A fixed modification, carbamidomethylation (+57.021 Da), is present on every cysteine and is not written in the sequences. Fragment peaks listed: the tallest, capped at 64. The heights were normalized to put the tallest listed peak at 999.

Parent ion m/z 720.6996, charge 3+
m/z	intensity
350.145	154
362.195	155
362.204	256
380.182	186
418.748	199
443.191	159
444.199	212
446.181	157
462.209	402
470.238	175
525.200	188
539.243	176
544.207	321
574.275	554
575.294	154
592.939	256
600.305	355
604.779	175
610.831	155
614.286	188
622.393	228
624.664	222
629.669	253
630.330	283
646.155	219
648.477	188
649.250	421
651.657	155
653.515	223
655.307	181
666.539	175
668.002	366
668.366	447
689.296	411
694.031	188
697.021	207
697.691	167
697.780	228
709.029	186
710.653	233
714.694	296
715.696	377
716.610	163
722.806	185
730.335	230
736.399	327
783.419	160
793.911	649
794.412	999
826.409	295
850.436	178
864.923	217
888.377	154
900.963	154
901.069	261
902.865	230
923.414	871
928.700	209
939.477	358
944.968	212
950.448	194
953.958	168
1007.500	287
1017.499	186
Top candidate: ASN[+0.9840]GLRPEILGKPHDPDSQK
Posterior probability: 85%
Mods: deamidation on N3
Elemental formula: C92H150N28O32
Monoisotopic mass: 2159.0971 Da
Explained intensity: 46%
Order not shown by the fragments: S2-N3, G4-L5, P7-E8, L10-K12, P13-H14, P16-D17, S18-Q19
Matched peaks:
* 350.15 = int. PHD
* 362.20 = y(3)
* 444.20 = b(5)
* 462.21 = y(8) 2+
* 470.24 = b(9) 2+
* 574.28 = y(5)
* 600.31 = b(6)
* 610.83 = b(12)-NH3 2+
* 629.67 = y(17) 3+
* 649.25 = int. PHDPDS
* 689.30 = y(6)
* 697.02 = y(19) 3+
* 714.69 = p-H2O 3+
* 736.40 = b(14) 2+
* 793.91 = b(15) 2+
* 794.41 = b(15) 2+ isotope
* 826.41 = b(8)
* 850.44 = y(15)-NH3 2+
* 923.41 = y(8)
* 939.48 = b(9)
* 1007.50 = b(19) 2+

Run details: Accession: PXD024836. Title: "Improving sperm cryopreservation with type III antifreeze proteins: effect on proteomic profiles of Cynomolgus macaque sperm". Sample conditions: organism: Macaca fascicularis; material: sperm. The proteins underwent trypsin digestion. Instrument = timsTOF Pro.